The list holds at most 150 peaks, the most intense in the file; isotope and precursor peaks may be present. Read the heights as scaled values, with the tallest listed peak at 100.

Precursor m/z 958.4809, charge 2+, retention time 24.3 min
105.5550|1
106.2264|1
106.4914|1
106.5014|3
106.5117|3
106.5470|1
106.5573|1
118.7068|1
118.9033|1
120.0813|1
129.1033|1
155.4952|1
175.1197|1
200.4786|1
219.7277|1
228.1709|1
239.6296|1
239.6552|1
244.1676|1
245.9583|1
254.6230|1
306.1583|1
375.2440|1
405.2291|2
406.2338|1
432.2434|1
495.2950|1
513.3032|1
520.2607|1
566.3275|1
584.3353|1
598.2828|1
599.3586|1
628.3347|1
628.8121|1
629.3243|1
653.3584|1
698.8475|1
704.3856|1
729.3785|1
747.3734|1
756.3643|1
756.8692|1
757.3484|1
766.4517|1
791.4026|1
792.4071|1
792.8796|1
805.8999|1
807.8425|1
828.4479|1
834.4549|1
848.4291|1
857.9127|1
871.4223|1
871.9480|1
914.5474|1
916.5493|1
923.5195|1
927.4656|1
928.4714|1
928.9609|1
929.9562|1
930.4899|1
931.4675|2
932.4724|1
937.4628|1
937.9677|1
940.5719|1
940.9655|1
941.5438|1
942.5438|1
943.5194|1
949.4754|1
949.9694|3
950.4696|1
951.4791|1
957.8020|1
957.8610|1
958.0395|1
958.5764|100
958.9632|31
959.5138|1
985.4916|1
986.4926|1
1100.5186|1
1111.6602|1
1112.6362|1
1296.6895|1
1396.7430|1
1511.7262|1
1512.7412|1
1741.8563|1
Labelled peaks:
| m/z | ion |
|---|---|
| 120.08 | imm. F |
| 175.12 | y1 |
| 306.16 | y2 |
| 405.23 | y3 |
| 406.23 | y3 isotope |
| 520.26 | y4 |
| 598.28 | b11-17^2+ |
| 628.81 | y11^2+ |
| 698.85 | b13^2+ |
| 704.39 | y6 |
| 747.37 | b14-18^2+ |
| 756.36 | b14^2+ |
| 756.87 | b14^2+ isotope |
| 791.40 | y7 |
| 792.41 | y7 isotope |
| 792.88 | y14^2+ |
| 805.90 | b15^2+ |
| 848.43 | y8 |
| 857.91 | y15-17^2+ |
| 871.42 | b16^2+ |
| 931.47 | b8 |
| 932.47 | b8 isotope |
| 949.48 | precursor-18^2+ |
| 949.97 | precursor-17^2+ |
| 950.47 | precursor-17^2+ isotope |
| 985.49 | y9 |
| 986.49 | y9 isotope |
| 1100.52 | y10 |
| 1511.73 | b14 |
| 1512.74 | b14 isotope |
| 1741.86 | b16 |
Candidate: LAFAQERDHGSLADVMR
Est. probability: 99%
Alternatives: none found
PTMs: none; Chemical formula: C81H130N26O26S; Explained intensity: 11%; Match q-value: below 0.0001; Source protein: NADP-dependent malic enzyme-related protein (DVU_0414, Q72F04); Residues: 237-253; Taxon: Nitratidesulfovibrio vulgaris; Measured neutral mass: 1914.947 Da

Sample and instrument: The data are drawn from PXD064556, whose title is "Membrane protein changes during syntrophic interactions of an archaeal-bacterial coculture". The study's record names Nitratidesulfovibrio vulgaris str. Hildenborough and Methanococcus maripaludis S2. Enzyme used for proteolysis: trypsin. Measured on Orbitrap Exploris 480 (HCD).